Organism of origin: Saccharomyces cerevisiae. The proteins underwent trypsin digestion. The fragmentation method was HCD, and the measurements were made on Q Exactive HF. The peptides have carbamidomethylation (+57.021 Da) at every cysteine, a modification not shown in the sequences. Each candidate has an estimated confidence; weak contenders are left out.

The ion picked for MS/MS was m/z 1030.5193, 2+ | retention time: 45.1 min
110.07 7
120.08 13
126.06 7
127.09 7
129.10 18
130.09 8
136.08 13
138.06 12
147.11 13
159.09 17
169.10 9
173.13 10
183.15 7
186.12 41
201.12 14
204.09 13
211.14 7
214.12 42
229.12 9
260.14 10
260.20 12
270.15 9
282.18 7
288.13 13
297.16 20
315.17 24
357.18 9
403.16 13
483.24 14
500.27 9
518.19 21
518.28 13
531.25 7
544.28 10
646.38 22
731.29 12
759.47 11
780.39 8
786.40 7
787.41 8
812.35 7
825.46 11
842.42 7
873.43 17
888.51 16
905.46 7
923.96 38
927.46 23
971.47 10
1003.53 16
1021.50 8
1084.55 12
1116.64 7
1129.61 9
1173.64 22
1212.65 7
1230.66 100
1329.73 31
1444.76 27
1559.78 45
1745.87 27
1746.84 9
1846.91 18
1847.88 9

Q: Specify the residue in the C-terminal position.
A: K (lysine).

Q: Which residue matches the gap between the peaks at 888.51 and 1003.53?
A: Spacing 115.02 -> aspartate (D), residue mass 115.03.

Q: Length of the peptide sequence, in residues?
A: Number of residues: 18.

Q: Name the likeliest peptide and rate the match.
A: NVTWDDVGGLDEIKEELK
Confidence in the match: 90%

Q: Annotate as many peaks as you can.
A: 129.10 y1-H2O; 130.09 y1-NH3; 147.11 y1; 159.09 immonium W; 173.13 int(VT-CO); 186.12 a2; 201.12 int(VT); 214.12 b2; 229.12 int(LD); 260.20 y2; 297.16 b3-H2O; 315.17 b3; 403.16 int(TWD); 483.24 b4-H2O; 500.27 y4-H2O; 518.19 int(TWDD); 518.28 y4; 646.38 y5; 759.47 y6; 780.39 y14++; 812.35 b7-H2O; 873.43 y15++; 888.51 y7; 923.96 y16++; 1003.53 y8; 1021.50 precursor-H2O++; 1173.64 y10; 1212.65 y11-H2O; 1230.66 y11; 1329.73 y12; 1444.76 y13; 1559.78 y14; 1745.87 y15; 1846.91 y16

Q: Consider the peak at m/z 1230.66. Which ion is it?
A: Peak at m/z 1230.66, assigned y11: the last 11 residues (GGLDEIKEELK), charge 1+.

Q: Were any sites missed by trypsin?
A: 1 found, after K14.

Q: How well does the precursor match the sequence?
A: The error is +6.3 ppm relative to the theoretical m/z of 1030.5128.